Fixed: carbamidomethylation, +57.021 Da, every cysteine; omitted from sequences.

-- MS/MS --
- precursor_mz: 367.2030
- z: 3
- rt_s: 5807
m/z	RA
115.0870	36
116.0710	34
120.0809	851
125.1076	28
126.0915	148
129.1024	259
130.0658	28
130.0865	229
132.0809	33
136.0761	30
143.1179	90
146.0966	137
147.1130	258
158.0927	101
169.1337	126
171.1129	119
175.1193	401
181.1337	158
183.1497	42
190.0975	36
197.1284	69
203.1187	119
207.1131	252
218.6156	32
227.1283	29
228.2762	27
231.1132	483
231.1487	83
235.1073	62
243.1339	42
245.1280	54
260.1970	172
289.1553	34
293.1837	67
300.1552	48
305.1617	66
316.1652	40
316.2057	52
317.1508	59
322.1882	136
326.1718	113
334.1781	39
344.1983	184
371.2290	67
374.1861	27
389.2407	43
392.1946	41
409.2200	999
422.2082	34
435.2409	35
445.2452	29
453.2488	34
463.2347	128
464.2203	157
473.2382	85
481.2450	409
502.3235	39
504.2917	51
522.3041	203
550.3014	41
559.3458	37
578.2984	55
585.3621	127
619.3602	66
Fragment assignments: 175.1193 y1 | 322.1882 y2 | 409.2200 y3 | 522.3041 y4 | 619.3602 y5 | 171.1129 b1 | 334.1781 b2 | 481.2450 b3 | 578.2984 b4 | 158.0927 y1-NH3 | 305.1617 y2-NH3 | 392.1946 y3-NH3 | 504.2917 y4-H2O | 316.1652 b2-H2O | 317.1508 b2-NH3 | 463.2347 b3-H2O | 464.2203 b3-NH3 | 143.1179 a1 | 453.2488 a3 | 550.3014 p^2+ | 207.1131 int(SF-CO) | 235.1073 int(SF) | 245.1280 int(FP) | 445.2452 int(FPLS) | 120.0809 F immonium | 136.0761 Y immonium
Interpretation: [+42.0106]-KYFPLSFR
Confidence in the match: 85%
Alternatives: none of these - 15%
Elemental formula: C55H78N12O12
Calculated mass: 1098.5862 Da
Explained intensity: 56%
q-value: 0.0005
Neutral mass: 1098.587 Da
Order taken from the database: none

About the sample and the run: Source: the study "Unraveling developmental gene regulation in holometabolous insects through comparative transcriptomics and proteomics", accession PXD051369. The material is from Bombyx mori. Conditions of this sample: material: whole animal; time: egg, freshly laid (white); stage: egg. For digestion, trypsin was used. For these measurements the instrument was Orbitrap Exploris 480 and fragmentation was done by HCD.